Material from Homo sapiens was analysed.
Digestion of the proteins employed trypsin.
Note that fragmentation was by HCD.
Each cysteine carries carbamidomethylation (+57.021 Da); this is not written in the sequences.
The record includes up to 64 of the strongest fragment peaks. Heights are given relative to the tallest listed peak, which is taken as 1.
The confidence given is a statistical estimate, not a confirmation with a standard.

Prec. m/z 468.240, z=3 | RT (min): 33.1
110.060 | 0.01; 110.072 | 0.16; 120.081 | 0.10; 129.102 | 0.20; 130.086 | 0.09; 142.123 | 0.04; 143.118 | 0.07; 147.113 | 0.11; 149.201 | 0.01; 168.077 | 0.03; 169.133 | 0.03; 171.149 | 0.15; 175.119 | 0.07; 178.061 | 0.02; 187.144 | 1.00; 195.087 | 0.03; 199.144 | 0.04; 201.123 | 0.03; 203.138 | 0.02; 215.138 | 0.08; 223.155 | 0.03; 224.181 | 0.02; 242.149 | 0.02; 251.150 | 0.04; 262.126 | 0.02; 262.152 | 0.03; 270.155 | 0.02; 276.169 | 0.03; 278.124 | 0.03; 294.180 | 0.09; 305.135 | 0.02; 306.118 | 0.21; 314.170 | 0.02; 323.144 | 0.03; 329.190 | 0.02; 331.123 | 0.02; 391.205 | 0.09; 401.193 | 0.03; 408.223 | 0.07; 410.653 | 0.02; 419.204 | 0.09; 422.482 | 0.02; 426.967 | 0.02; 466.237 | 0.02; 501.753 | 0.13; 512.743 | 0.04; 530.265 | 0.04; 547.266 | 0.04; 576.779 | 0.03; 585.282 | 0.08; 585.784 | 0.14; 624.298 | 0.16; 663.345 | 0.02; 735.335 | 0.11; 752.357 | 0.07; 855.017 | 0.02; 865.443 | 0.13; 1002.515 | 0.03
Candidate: TIQGHLQSENFK picked at isotope +1
Estimated confidence: 85%
Alternative assignments: other 15%
Formula: C61H96N18O20 | Calculated mass: 1400.7048 Da | Protein's organism: Homo sapiens | Order not shown by the fragments: T1-I2, H5-L6
What each peak is:
immonium H	110.07
immonium F	120.08
y1-18	129.10
y1-17	130.09
y1	147.11
a2	187.14
int. GH	195.09
b2	215.14
int. HL-28	223.16
int. IQ	242.15
int. HL	251.15
y2-18	276.17
y2	294.18
int. QGH	323.14
int. SEN	331.12
y3	408.22
int. HLQS	466.24
y8^2+	501.75
y9^2+	530.27
y10-18^2+	585.28
y10-17^2+	585.78
y5	624.30
y6-17	735.34
y6	752.36
b8	865.44